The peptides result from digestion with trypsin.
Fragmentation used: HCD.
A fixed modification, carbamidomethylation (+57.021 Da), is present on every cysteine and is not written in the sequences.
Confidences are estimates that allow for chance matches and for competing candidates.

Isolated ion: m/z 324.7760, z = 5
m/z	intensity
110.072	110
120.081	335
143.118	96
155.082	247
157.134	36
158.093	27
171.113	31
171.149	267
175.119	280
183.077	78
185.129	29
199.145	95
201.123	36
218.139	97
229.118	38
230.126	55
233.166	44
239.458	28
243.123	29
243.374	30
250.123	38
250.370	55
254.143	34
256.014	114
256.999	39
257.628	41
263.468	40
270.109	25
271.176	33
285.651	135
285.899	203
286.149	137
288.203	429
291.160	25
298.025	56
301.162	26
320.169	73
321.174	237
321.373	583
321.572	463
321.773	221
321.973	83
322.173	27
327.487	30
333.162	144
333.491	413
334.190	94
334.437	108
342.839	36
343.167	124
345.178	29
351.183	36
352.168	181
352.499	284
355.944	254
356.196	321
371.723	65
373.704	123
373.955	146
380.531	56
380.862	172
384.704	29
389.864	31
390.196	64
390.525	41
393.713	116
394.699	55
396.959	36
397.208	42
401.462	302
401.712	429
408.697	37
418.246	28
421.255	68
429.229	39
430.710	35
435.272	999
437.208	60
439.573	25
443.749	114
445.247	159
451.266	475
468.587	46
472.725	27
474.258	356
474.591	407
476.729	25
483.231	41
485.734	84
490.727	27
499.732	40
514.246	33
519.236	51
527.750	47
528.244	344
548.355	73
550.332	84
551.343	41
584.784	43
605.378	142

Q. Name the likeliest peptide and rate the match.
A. QASGRPHGSHGLFLR
Est. probability: 0.99
Alternatives: n/a

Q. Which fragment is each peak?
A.
ion	m/z
imm. H	110.072
imm. F	120.081
y_1-NH3	158.093
y_1	175.119
b_2-NH3	183.077
y_3²⁺	218.139
b_3-NH3	270.109
y_2-NH3	271.176
y_2	288.203
internal-SGR	301.162
precursor-H2O⁵⁺	321.174
precursor-NH3⁵⁺	321.373
precursor-NH3⁵⁺ isotope	321.572
precursor-NH3⁵⁺ 2nd isotope	321.773
precursor-NH3⁵⁺ 3rd isotope	321.973
y_6²⁺	371.723
y_3-NH3	418.246
b_9-H2O²⁺	430.710
y_3	435.272
y_8²⁺	443.749
y_12³⁺	445.247
y_13³⁺	474.258
y_13³⁺ isotope	474.591
b_5-NH3	483.231
b_10-NH3²⁺	499.732
b_11-H2O²⁺	527.750
b_11-NH3²⁺	528.244
y_4	548.355
b_12-NH3²⁺	584.784
y_5	605.378

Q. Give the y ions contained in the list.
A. y1, y2, y3, y4, y5, y6, y8, y12 and y13.

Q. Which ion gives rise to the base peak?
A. m/z 435.272 is labelled y_3, which refers to the last 3 residues (FLR), charge 1+.

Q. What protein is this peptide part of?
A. GPI-anchor transamidase component GPAA1 (GPAA1, O43292), residues 297 to 311.

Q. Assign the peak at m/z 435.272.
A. That's y_3 at m/z 435.272, in other words the last 3 residues (FLR), charge 1+.